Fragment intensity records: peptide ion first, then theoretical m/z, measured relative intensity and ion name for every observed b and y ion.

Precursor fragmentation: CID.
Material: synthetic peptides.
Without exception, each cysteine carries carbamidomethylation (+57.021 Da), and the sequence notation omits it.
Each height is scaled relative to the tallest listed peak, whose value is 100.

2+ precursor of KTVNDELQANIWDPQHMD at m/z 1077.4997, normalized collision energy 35
402.144:19 y_3
530.203:5 y_4
557.280:3 b_10^2+
558.288:10 b_5
578.248:3 y_9^2+
613.767:3 y_10^2+
627.255:71 y_5
687.331:5 b_6
734.338:5 y_12^2+
742.282:26 y_6
764.376:7 b_13^2+
798.859:3 y_13^2+
800.415:10 b_7
812.902:16 b_14^2+
913.394:3 y_15^2+
928.473:43 b_8
945.461:33 b_16^2+
962.928:52 y_16^2+
999.511:14 b_9
1010.981:64 b_17^2+
1013.452:67 y_17^2+
1041.446:28 y_8
1113.553:9 b_10
1155.489:17 y_9
1226.638:48 b_11
1354.584:9 y_11
1412.717:26 b_12
1467.669:10 y_12
1527.744:100 b_13
1596.711:14 y_13
1624.797:3 b_14
1711.738:5 y_14
1752.855:9 b_15
1825.781:2 y_15
1924.849:2 y_16

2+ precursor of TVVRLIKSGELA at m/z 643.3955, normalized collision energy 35
203.139:1 y_2
300.192:2 b_3
341.734:2 b_6^2+
359.211:2 y_7^2+
449.298:5 b_8^2+
456.293:21 b_4
476.235:4 y_5
477.808:2 b_9^2+
542.330:18 b_10^2+
543.338:4 y_10^2+
569.377:34 b_5
592.872:1 y_11^2+
598.872:49 b_11^2+
604.330:20 y_6
682.461:100 b_6
717.414:7 y_7
810.556:42 b_7
830.498:5 y_8
897.588:5 b_8
954.609:3 b_9
1083.652:5 b_10

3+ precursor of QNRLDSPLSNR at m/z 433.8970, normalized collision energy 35
289.162:6 y_2
293.669:100 y_5^2+
314.164:9 b_5^2+
337.185:27 y_6^2+
357.680:18 b_6^2+
376.194:61 y_3
406.206:18 b_7^2+
462.749:15 b_8^2+
489.278:30 y_4
529.291:9 y_9^2+
586.331:42 y_5
627.321:9 b_5
673.363:21 y_6
714.353:21 b_6

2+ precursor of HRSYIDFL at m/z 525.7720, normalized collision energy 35
279.170:20 y_2
294.167:6 b_2
329.177:2 b_5^2+
381.199:1 b_3
386.690:60 b_6^2+
394.197:5 y_3
460.225:100 b_7^2+
507.281:16 y_4
544.263:4 b_4
657.347:18 b_5
757.377:10 y_6
772.374:35 b_6
919.442:7 b_7

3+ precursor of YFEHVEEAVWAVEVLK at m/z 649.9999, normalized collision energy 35
260.197:3 y_2
359.265:5 y_3
422.750:62 y_7^2+
440.182:1 b_3
467.701:3 b_7^2+
472.284:11 y_8^2+
488.308:16 y_4
503.219:35 b_8^2+
507.803:2 y_9^2+
552.753:78 b_9^2+
572.324:2 y_10^2+
577.241:2 b_4
587.376:51 y_5
636.845:3 y_11^2+
658.413:53 y_6
676.309:1 b_5
681.312:55 b_11^2+
730.846:19 b_12^2+
795.367:18 b_13^2+
805.352:3 b_6
819.430:2 y_14^2+
844.493:100 y_7
892.965:1 y_15^2+
901.443:37 b_15^2+
934.394:4 b_7
943.561:5 y_8
1005.431:30 b_8
1104.500:43 b_9

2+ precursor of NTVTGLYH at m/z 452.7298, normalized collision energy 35
156.077:1 y_1
216.098:42 b_2
315.166:27 b_3
319.140:4 y_2
345.184:4 y_6^2+
395.708:8 y_7^2+
416.214:15 b_4
432.224:4 y_3
489.246:23 y_4
586.320:2 b_6
590.293:100 y_5
689.362:82 y_6
790.409:1 y_7

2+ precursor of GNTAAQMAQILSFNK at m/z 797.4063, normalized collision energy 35
261.156:7 y_2
273.119:2 b_3
344.156:3 b_4
408.224:12 y_3
415.194:4 b_5
460.764:1 y_8^2+
495.256:100 y_4
526.284:6 y_9^2+
543.252:5 b_6
590.313:2 y_10^2+
608.340:31 y_5
674.293:7 b_7
711.874:8 y_13^2+
721.424:16 y_6
745.330:7 b_8
849.483:19 y_7
873.388:8 b_9
920.520:32 y_8
986.472:19 b_10
1051.560:26 y_9
1099.556:62 b_11
1179.619:23 y_10
1186.589:12 b_12
1250.656:18 y_11
1321.693:5 y_12
1333.657:8 b_13
1447.700:5 b_14

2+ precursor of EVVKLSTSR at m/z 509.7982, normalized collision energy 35
175.119:5 y_1
228.644:13 b_4^2+
229.118:15 b_2
262.151:15 y_2
282.161:3 y_5^2+
328.187:5 b_3
346.208:23 y_6^2+
363.199:8 y_3
395.743:41 y_7^2+
445.277:13 y_8^2+
450.231:74 y_4
456.282:3 b_4
563.315:100 y_5
569.366:8 b_5
691.410:44 y_6
757.445:3 b_7
790.478:23 y_7